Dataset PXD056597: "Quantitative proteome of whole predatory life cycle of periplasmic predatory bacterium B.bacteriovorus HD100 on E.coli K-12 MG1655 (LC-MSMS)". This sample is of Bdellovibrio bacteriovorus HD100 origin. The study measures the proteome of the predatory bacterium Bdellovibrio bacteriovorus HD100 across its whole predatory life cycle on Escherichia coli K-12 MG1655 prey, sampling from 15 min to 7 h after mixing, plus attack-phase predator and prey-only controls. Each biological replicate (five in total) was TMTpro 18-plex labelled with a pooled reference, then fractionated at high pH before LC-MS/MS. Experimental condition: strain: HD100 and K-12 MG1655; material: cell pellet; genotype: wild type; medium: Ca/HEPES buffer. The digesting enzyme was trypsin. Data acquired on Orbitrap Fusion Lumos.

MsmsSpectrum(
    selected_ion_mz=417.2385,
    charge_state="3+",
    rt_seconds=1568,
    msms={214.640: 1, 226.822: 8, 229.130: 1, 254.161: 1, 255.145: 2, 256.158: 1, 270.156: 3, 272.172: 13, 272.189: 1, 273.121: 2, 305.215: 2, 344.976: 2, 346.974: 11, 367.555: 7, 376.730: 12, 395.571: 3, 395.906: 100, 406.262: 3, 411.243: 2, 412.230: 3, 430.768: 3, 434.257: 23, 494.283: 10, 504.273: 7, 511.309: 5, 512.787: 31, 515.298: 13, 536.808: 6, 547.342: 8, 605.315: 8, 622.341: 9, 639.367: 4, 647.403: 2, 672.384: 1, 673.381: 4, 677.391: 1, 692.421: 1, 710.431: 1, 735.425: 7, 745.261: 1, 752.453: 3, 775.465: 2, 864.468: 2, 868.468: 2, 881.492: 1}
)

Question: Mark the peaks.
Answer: y2 272.172; y3++ 214.640; b1 434.257; b2 547.342; y2-H2O 254.161; y2-NH3 255.145; y4-CH4SO 511.309; y5-CH4SO 639.367; y6-CH4SO 752.453; a1 406.262; a3 647.403; p-CH4SO+++ 395.906; p-H2O+++ 411.243; intact tag 305.215

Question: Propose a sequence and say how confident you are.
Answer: [+304.2071]-EIQM[+15.9949]RPR
How sure: fairly confident

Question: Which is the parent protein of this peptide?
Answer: Translation initiation factor IF-3 (infC, Q6MMK9), residues 63 to 69.

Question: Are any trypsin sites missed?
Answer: There are none.